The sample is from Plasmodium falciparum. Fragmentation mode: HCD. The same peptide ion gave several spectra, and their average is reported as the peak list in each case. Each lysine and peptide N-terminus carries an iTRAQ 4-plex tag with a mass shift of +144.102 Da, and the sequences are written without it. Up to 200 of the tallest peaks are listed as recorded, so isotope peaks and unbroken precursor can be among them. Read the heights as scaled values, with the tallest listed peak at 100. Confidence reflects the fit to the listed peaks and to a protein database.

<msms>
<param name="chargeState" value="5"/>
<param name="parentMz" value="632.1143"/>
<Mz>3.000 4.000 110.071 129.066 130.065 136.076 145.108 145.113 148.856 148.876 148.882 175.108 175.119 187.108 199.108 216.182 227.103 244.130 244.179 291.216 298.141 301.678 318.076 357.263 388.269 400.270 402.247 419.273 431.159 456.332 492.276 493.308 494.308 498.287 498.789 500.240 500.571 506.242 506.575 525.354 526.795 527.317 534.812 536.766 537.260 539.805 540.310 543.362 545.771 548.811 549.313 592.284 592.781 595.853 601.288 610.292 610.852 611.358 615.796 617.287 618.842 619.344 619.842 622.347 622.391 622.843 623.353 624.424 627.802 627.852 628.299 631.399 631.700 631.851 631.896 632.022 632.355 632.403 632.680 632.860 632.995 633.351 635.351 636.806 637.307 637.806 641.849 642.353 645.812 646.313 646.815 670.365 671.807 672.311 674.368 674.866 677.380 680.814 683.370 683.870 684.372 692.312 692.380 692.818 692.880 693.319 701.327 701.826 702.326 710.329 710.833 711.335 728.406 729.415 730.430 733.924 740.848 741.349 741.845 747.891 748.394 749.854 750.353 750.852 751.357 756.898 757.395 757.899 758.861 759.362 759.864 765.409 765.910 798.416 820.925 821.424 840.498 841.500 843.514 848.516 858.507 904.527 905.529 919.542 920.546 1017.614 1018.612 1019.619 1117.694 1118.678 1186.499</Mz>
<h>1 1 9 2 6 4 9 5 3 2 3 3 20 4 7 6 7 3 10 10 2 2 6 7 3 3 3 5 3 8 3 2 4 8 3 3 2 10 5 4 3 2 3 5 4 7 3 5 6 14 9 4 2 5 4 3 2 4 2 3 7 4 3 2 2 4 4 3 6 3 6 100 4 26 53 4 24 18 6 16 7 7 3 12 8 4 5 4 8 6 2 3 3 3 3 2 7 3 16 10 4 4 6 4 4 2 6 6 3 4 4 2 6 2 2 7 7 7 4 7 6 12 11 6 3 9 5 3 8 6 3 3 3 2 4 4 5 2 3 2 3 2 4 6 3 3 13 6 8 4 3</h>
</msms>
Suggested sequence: VLVSVSEHTWTEQPEAESSQADRDRR
Confidence: 99%
PTMs: only the fixed ones
Bonds covered: 17 of 25
Residues whose order the peaks leave open: V5-E7, S18-D22, R23-R25
Matched peaks: 175.12 is y(1), 683.37 is b(11)-H2O²⁺, 548.81 is b(9)²⁺, 749.85 is y(13)-H2O²⁺, 636.81 is y(11)-H2O²⁺, 750.35 is y(13)-H2O²⁺ isotope, 506.24 is y(13)³⁺, 244.18 is b(1), 683.87 is b(11)-H2O²⁺ isotope, 756.90 is b(12)²⁺, 145.11 is whole tag, 549.31 is b(9)²⁺ isotope, 110.07 is imm. H, 498.29 is b(8)²⁺, 637.31 is y(11)-H2O²⁺ isotope, 645.81 is y(11)²⁺, 456.33 is b(3), 758.86 is y(13)²⁺, 357.26 is b(2), 227.10 is PE internal, 747.89 is b(12)-H2O²⁺, 539.81 is b(9)-H2O²⁺, 199.11 is PE-CO internal, 646.31 is y(11)²⁺ isotope, 701.83 is y(12)-NH3²⁺, 216.18 is a(1), 759.36 is y(13)²⁺ isotope, 750.85 is y(13)-H2O²⁺ 2nd isotope, 748.39 is b(12)-H2O²⁺ isotope, 701.33 is y(12)-H2O²⁺, 692.38 is b(11)²⁺, 545.77 is y(9)²⁺, 757.40 is b(12)²⁺ isotope, 536.77 is y(9)-H2O²⁺, 840.50 is b(7)-H2O, 543.36 is b(4), 506.58 is y(13)³⁺ isotope, 641.85 is b(10)²⁺, 187.11 is VS internal, 601.29 is y(10)-H2O²⁺, 710.83 is y(12)²⁺ isotope, 692.88 is b(11)²⁺ isotope, 821.42 is b(13)²⁺ isotope, 684.37 is b(11)-H2O²⁺ 2nd isotope, 637.81 is y(11)-H2O²⁺ 2nd isotope, 537.26 is y(9)-NH3²⁺, 642.35 is b(10)²⁺ isotope, 820.93 is b(13)²⁺, 525.35 is b(4)-H2O, 710.33 is y(12)²⁺, 858.51 is b(7), 610.29 is y(10)²⁺, 702.33 is y(12)-NH3²⁺ isotope, 759.86 is y(13)²⁺ 2nd isotope, 540.31 is b(9)-H2O²⁺ isotope, 624.42 is b(5)-H2O, 498.79 is b(8)²⁺ isotope, 751.36 is y(13)-H2O²⁺ 3rd isotope, 757.90 is b(12)²⁺ 2nd isotope, 298.14 is PEA internal, 841.50 is b(7)-H2O isotope, 711.34 is y(12)²⁺ 2nd isotope, 646.82 is y(11)²⁺ 2nd isotope, 301.68 is y(4)²⁺